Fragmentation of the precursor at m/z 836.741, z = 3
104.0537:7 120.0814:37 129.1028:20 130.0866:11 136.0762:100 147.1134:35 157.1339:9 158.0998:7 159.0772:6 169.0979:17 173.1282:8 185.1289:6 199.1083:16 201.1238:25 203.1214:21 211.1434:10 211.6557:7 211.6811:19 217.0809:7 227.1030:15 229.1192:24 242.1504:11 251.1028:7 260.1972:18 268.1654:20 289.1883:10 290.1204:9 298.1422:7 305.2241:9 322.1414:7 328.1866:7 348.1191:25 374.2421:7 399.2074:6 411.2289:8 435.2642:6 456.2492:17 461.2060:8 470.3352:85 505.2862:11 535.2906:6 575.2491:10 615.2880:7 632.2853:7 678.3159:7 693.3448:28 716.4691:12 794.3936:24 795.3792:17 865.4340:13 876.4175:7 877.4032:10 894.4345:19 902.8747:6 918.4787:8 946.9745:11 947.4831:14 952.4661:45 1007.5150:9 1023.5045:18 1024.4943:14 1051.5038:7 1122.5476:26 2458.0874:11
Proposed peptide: QLFNEYVIDYSLASATGMMNLK
Est. probability: 99%
Elemental formula: C112H174N26O35S2
Theoretical neutral mass: 2507.2076 Da
Share of listed intensity explained: 58%
Bond coverage: 14 of 21
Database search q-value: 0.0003
Taxon: Bacillus subtilis
Order not shown by the fragments: Q1-L2, F3-Y6, Y10-L12, G17-M18
What each peak is:
104.0537 7 M immonium
120.0814 37 F immonium
129.1028 20 y1-H2O
130.0866 11 y1-NH3
136.0762 100 Y immonium
147.1134 35 y1
157.1339 9 internal-LA-CO
158.0998 7 ?
159.0772 6 internal-AS
169.0979 17 ?
173.1282 8 internal-SL-CO
185.1289 6 internal-LA
199.1083 16 ?
201.1238 25 internal-SL
203.1214 21 ?
211.1434 10 ?
211.6557 7 ?
211.6811 19 ?
217.0809 7 ?
227.1030 15 ?
229.1192 24 internal-ID
242.1504 11 b2
251.1028 7 internal-YS
260.1972 18 y2
268.1654 20 ?
289.1883 10 ?
290.1204 9 internal-TGM
298.1422 7 ?
305.2241 9 ?
322.1414 7 ?
328.1866 7 internal-VID
348.1191 25 ?
374.2421 7 y3
399.2074 6 ?
411.2289 8 ?
435.2642 6 ?
456.2492 17 ?
461.2060 8 ?
470.3352 85 ?
505.2862 11 y4
535.2906 6 ?
575.2491 10 ?
615.2880 7 b5-NH3
632.2853 7 ?
678.3159 7 ?
693.3448 28 y6
716.4691 12 ?
794.3936 24 y7
795.3792 17 b6
865.4340 13 y8
876.4175 7 b7-H2O
877.4032 10 b7-NH3
894.4345 19 b7
902.8747 6 ?
918.4787 8 ?
946.9745 11 ?
947.4831 14 ?
952.4661 45 y9
1007.5150 9 b8
1023.5045 18 y10
1024.4943 14 ?
1051.5038 7 y19-H2O++
1122.5476 26 b9
2458.0874 11 ?

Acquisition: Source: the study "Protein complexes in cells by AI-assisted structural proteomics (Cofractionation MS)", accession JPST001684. The biological source of the sample is Bacillus subtilis subsp. subtilis str. 168. Conditions of this sample: strain: 168. Protease used: trypsin. Spectra were acquired on Q Exactive.